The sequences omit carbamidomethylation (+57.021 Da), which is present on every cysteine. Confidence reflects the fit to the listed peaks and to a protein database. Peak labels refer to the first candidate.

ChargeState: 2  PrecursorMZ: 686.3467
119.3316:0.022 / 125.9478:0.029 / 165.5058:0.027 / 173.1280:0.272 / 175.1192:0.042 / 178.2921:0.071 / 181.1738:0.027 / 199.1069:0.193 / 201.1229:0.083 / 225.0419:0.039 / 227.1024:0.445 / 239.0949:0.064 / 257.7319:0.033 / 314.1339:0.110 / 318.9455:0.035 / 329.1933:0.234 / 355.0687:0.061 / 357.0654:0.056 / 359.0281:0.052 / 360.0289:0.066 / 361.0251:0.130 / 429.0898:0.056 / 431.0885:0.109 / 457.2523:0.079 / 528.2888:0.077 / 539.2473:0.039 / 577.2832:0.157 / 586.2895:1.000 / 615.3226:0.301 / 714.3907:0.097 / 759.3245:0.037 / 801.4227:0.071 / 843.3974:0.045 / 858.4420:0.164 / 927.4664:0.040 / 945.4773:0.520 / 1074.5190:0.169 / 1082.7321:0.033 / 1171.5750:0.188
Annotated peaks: 173.1280: a2 | 175.1192: y1 | 199.1069: int. PE-28 | 201.1229: b2 | 227.1024: int. PE | 314.1339: int. PES | 329.1933: y3 | 457.2523: y4 | 528.2888: y5 | 577.2832: y12-18^2 | 586.2895: y12^2 | 615.3226: y6 | 714.3907: y7 | 801.4227: y8 | 858.4420: y9 | 927.4664: y10-18 | 945.4773: y10 | 1074.5190: y11 | 1171.5750: y12
Suggested sequence: SLPESGSVSAQPGR - 0.99
Formula: C56H94N18O22 | Theoretical neutral mass: 1370.6790 Da | Bond coverage: 11 of 13 | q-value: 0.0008 | Observed mass: 1370.679 Da | Stretches of unproven order: S1-L2, P12-G13

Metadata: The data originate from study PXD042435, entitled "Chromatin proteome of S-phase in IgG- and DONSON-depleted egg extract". Sample organism: Xenopus laevis. Conditions of this sample: material: egg extract replicating chromatin; fraction: band 08. The enzyme used for digestion was trypsin. MS/MS acquired on Orbitrap Fusion Lumos.